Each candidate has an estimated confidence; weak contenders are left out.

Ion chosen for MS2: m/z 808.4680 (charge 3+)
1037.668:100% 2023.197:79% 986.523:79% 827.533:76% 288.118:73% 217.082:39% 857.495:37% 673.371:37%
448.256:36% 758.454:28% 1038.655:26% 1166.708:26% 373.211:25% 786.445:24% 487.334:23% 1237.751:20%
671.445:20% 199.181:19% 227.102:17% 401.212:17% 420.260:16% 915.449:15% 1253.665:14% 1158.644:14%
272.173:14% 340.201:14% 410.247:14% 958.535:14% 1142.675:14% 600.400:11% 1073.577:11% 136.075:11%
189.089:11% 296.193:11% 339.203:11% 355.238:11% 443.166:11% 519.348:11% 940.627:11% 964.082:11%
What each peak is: 1037.668 = y11, 2023.197 = y21, 827.533 = y9, 288.118 = b3, 217.082 = b2, 448.256 = int(PPGPV), 1166.708 = y12, 487.334 = y5, 1237.751 = y13, 671.445 = y7, 227.102 = int(EP), 600.400 = y6, 1073.577 = b11, 189.089 = a2, 339.203 = int(PQI), 519.348 = y11^2+, 940.627 = y10
Rank 1: SEALPPGPVPQIAEPIGVALGLGLK - near certain
Chemical formula: C112H187N27O32
Calculated monoisotopic mass: 2422.3835 Da
Intensity explained: 55%
Bond coverage: 12 of 24
Order not shown by the fragments: S1-E2, P5-Q11, G17-V18, G21-K25

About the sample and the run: Material from Sus scrofa domesticus was analysed. The proteins underwent trypsin digestion. Measurements were performed with TripleTOF 5600 as the instrument.